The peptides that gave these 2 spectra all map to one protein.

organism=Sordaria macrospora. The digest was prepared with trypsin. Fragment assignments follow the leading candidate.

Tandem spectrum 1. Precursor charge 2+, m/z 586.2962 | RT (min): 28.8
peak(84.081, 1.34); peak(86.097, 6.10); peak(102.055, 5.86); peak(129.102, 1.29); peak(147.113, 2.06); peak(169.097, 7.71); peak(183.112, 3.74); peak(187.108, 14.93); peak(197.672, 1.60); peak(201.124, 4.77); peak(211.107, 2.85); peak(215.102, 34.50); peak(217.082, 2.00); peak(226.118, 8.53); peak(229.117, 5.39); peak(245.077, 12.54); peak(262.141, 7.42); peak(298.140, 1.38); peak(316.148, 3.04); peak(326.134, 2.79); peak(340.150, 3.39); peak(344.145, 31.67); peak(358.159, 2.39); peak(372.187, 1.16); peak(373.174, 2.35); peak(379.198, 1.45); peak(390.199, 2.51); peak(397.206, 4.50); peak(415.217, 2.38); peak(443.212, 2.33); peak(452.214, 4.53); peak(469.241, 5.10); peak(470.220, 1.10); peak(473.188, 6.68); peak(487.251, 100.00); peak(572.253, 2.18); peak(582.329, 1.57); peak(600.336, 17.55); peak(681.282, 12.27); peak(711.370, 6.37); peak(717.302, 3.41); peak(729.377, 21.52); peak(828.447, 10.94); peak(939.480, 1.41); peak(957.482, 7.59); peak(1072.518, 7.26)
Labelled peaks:
84.081  imm. K-NH3
86.097  imm. L/I
102.055  imm. E
129.102  y1-H2O
147.113  y1
187.108  a2
201.124  internal EV-CO
211.107  internal EV-H2O
215.102  b2
217.082  internal DE-CO
226.118  internal PQ
229.117  internal EV
245.077  internal DE
262.141  y2
316.148  a3
326.134  b3-H2O
340.150  internal EVE-H2O
344.145  b3
358.159  internal EVE
372.187  y3-H2O
373.174  y3-NH3
390.199  y3
415.217  a4
443.212  b4
469.241  y4-H2O
470.220  y4-NH3
473.188  internal DEVE
487.251  y4
572.253  b5
582.329  y5-H2O
600.336  y5
711.370  y6-H2O
729.377  y6
828.447  y7
939.480  y8-H2O
957.482  y8
1072.518  y9
Leading candidate: VDEVEIPQDK (prob. 0.99)

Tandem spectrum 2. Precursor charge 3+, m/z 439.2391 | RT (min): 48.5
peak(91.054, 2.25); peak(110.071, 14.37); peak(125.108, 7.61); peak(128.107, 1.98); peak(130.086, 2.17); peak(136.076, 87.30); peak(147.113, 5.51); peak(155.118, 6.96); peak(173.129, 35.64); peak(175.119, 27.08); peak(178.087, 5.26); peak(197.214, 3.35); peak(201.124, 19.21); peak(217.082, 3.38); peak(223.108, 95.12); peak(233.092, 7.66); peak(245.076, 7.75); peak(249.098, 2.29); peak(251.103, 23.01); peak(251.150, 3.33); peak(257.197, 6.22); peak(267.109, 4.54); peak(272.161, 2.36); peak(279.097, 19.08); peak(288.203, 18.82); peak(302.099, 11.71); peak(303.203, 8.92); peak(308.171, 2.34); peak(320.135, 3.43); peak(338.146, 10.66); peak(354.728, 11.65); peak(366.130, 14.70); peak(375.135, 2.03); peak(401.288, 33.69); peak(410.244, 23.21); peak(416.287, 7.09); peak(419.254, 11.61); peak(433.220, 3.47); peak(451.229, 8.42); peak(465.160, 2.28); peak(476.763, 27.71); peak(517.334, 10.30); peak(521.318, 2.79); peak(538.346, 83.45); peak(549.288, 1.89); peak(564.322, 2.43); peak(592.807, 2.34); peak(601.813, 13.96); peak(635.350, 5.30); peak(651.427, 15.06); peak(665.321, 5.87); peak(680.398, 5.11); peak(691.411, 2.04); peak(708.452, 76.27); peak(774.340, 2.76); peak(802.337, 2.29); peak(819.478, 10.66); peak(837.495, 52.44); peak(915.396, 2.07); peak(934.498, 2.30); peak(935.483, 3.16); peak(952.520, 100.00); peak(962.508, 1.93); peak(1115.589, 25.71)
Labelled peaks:
110.071  imm. H
136.076  imm. Y
173.129  a2
175.119  y1
201.124  b2
217.082  internal DE-CO
223.108  internal SY-CO
233.092  internal SY-H2O
245.076  internal DE
251.103  internal SY
251.150  internal LH
279.097  internal YD
288.203  y2
302.099  internal DEG
308.171  internal GLH
354.728  y6²⁺
366.130  internal SYD
401.288  y3
410.244  y7-H2O²⁺
419.254  y7²⁺
465.160  internal YDEG
476.763  y8²⁺
521.318  y4-NH3
538.346  y4
549.288  y9-H2O²⁺
592.807  y10-H2O²⁺
601.813  y10²⁺
651.427  y5
708.452  y6
819.478  y7-H2O
837.495  y7
952.520  y8
1115.589  y9
Leading candidate: LSYDEGLHLIR (prob. 0.99)
Looks chimeric with: EHALLAYTLGVK (3+, m/z 438.92): y1 147.113, b2 267.109, y3 303.203, b3 338.146, y4 416.287, b4 451.229, y5 517.334, b6 635.350, y6 680.398

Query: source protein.
Alpha/beta hydrolase fold-3 domain-containing protein (SMACR_03885, A0A8S8ZKD8).

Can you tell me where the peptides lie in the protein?
LSYDEGLHLIR (39-49), VDEVEIPQDK (79-88).

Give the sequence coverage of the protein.
The covered part amounts to 21 of 958 residues (2%).